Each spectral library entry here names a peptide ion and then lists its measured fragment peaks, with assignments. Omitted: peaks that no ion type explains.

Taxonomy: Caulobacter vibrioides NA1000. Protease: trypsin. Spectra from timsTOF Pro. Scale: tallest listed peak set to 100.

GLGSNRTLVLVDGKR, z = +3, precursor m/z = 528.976
-----
	360.24(20%) y3
	391.22(4%) b8-H2O²⁺
	400.23(3%) b8²⁺
	449.75(4%) b9²⁺
	475.26(17%) y4
	556.31(6%) y5-H2O
	574.33(21%) y5
	635.88(10%) y11²⁺
	679.39(8%) y12²⁺
	687.41(33%) y6
	786.48(15%) y7
	799.45(12%) b8
	898.50(8%) b9
	1011.60(4%) b10
	1357.78(18%) y12
	1414.81(100%) y13
-----
Match confidence: 99%